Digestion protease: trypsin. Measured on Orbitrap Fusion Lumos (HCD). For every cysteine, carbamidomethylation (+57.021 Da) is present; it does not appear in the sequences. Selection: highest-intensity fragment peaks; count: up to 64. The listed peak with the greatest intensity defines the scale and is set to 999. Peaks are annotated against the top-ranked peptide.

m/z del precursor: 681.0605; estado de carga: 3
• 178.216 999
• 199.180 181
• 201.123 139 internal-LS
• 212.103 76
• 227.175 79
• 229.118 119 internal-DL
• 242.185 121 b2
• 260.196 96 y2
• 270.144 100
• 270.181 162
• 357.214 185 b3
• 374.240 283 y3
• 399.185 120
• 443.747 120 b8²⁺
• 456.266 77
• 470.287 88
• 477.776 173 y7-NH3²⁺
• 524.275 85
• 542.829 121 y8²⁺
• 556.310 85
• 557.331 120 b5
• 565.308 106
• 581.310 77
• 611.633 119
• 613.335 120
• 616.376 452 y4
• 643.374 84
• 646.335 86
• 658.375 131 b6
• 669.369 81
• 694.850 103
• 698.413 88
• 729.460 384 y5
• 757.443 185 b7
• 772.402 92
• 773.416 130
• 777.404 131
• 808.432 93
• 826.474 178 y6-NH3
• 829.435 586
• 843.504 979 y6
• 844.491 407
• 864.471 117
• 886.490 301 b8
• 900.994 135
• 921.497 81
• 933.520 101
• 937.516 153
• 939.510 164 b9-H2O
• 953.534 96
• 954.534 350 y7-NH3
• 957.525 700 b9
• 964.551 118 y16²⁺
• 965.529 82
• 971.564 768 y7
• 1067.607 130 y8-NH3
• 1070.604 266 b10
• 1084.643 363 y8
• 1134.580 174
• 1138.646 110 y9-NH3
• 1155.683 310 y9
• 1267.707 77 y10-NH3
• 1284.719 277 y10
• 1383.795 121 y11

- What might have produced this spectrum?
  IKDLSTVEALQNLK(+114.04)NLK
Match probability: 99%